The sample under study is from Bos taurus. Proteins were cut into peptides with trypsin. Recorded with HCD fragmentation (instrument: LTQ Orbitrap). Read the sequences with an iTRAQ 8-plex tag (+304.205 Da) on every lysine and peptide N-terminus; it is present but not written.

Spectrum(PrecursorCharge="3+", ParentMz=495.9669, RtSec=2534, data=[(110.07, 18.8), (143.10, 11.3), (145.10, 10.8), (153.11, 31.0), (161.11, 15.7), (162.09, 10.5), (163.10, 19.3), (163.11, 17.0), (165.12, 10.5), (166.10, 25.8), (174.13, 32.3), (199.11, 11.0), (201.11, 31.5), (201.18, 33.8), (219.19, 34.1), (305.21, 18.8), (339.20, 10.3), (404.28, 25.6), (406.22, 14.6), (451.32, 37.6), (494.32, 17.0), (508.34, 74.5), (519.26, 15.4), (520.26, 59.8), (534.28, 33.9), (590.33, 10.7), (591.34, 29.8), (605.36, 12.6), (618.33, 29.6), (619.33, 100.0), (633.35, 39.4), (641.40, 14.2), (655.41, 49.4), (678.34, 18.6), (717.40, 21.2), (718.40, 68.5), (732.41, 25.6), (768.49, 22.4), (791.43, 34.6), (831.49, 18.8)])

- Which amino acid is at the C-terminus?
  That is lysine (K).

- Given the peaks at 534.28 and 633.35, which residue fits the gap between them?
  It works out to 99.07, which fits valine (V) (residue mass 99.07).

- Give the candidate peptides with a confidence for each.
  DNVVVFGK - 0.99

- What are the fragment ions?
  305.21 intact tag | 451.32 y1 | 508.34 y2 | 534.28 b2 | 605.36 a3 | 633.35 b3 | 655.41 y3 | 732.41 b4 | 831.49 b5

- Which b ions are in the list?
  b2, b3, b4 and b5.